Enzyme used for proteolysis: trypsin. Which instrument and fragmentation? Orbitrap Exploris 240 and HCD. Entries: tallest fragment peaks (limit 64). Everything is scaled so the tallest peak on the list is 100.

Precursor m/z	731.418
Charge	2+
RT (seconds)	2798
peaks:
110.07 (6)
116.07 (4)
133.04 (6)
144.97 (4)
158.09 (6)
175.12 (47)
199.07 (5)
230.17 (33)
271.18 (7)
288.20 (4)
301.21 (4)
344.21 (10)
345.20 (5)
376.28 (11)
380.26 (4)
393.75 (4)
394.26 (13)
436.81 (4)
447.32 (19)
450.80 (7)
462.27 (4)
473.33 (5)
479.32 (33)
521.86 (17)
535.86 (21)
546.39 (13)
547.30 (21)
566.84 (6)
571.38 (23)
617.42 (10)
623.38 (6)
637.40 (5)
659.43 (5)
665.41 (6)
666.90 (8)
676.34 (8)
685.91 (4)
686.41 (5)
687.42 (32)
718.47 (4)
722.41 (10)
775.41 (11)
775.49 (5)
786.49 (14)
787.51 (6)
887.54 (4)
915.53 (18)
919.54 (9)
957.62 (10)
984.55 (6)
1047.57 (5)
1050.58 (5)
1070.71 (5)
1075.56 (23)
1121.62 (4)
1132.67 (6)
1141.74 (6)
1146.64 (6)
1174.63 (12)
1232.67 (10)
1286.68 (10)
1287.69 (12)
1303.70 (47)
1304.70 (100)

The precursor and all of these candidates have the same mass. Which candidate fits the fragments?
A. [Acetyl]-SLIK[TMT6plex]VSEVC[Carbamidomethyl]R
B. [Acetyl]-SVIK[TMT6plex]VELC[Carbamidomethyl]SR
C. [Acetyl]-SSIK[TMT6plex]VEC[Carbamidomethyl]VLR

Answer: C

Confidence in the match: near certain, 99%
Marked peaks: 133.04 is imm C(cam), 158.09 is y(1)-NH3, 175.12 is y(1), 199.07 is b(2)-H2O, 230.17 is cleaved tag, 271.18 is y(2)-NH3, 288.20 is y(2), 393.75 is b(5)++, 547.30 is y(4), 566.84 is y(7)++, 623.38 is y(8)++, 659.43 is a(4), 666.90 is y(9)++, 676.34 is y(5), 687.42 is b(4), 722.41 is precursor-H2O++, 775.41 is y(6), 786.49 is b(5), 887.54 is a(6), 915.53 is b(6), 1047.57 is a(7), 1075.56 is b(7), 1132.67 is y(7), 1146.64 is a(8), 1174.63 is b(8)